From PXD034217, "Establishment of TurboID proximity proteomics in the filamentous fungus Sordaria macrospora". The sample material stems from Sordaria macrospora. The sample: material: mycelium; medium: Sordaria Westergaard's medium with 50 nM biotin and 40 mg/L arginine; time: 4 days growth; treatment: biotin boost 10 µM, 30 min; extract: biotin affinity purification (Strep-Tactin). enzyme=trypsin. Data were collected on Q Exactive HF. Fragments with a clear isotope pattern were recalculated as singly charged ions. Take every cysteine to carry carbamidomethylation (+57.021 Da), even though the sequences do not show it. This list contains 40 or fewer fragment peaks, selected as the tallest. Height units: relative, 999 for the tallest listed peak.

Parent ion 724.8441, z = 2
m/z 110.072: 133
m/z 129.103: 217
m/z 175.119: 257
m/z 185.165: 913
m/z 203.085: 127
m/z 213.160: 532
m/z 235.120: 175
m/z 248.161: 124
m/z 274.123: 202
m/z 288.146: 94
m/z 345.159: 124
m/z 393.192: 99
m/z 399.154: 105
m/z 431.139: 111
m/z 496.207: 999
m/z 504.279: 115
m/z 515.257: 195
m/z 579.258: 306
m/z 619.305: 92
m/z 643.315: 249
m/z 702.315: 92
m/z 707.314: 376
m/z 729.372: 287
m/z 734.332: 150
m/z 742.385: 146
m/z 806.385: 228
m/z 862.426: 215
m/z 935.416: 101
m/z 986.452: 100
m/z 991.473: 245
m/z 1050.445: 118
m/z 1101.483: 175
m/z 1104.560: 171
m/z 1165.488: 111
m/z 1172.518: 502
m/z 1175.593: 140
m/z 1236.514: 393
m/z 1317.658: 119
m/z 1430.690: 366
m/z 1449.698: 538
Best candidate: HPAELGDPTQPMR (40%)
Measured neutral mass: 1447.674 Da
Peak assignments:
729.372  y6
175.119  y1
235.120  b2
110.072  imm. H
288.146  b3-18
702.315  b7-18